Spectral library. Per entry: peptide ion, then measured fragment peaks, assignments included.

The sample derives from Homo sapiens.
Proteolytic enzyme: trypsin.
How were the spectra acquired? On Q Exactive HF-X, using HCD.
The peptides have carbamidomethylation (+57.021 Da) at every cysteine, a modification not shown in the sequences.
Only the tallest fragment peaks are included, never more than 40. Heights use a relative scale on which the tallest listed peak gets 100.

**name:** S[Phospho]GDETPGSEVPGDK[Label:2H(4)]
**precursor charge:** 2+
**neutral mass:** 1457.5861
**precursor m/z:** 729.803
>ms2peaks
420.240|100 <y4>
889.459|96 <y9>
242.078|31 <b3-H3PO4>
454.157|30
472.168|23 <b5-H3PO4>
680.277|18
371.114|17
990.505|14 <y10>
470.227|14 <internal PGSEV>
242.149|13
419.236|12
880.388|12
681.828|11
340.055|11 <b3>
888.456|10
519.311|9 <y5>
445.231|9 <y9²⁺>
463.283|8
649.826|8
792.409|7 <y8>
436.148|7
570.143|7 <b5>
224.067|7
681.315|7
225.028|7 <b2>
371.160|6 <internal PGSE>
270.110|6 <internal PGD>
739.329|6
1119.539|6 <y11>
671.816|6
698.816|6
930.483|5
631.416|5
343.127|5
300.338|5
323.188|5 <y3>
442.232|5
923.384|5
1028.467|5
671.285|5
ID confidence: 0.99